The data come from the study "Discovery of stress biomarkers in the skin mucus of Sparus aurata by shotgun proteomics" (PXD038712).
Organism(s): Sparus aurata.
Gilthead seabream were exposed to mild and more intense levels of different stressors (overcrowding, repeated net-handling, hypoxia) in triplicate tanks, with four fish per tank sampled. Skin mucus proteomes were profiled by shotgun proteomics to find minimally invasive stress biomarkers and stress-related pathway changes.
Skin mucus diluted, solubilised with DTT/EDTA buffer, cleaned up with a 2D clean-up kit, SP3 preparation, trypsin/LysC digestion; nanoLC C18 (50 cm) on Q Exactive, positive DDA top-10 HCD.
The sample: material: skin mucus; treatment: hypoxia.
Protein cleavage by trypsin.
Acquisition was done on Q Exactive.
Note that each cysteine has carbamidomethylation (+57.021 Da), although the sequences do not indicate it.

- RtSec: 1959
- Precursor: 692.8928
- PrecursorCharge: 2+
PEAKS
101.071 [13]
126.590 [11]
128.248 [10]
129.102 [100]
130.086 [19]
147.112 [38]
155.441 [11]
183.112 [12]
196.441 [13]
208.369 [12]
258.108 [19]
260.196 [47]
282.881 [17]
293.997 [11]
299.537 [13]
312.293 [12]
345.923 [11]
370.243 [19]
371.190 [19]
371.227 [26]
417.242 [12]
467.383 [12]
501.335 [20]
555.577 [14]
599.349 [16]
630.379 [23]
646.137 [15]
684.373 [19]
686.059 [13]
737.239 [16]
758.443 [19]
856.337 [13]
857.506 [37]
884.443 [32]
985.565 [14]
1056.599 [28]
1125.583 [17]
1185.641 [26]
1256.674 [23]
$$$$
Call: KAEAQVQELQLK - 0.99
Modified residues: none; Elemental formula: C60H105N17O20; Theoretical neutral mass: 1383.7722 Da; Share of listed intensity explained: 71%; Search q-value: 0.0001; Organism: Sparus aurata; Precursor neutral mass: 1383.771 Da; Stretches of unproven order: L9-Q10
Peak assignments: 101.07 -> immonium Q, 129.10 -> y1-18, 130.09 -> y1-17, 147.11 -> y1, 183.11 -> b2-17, 258.11 -> int(QE), 260.20 -> y2, 370.24 -> y3-18, 371.19 -> int(QEL), 371.23 -> y3-17, 501.34 -> y4, 630.38 -> y5, 684.37 -> parent-17^2, 758.44 -> y6, 857.51 -> y7, 884.44 -> b8, 985.57 -> y8, 1056.60 -> y9, 1125.58 -> b10, 1185.64 -> y10, 1256.67 -> y11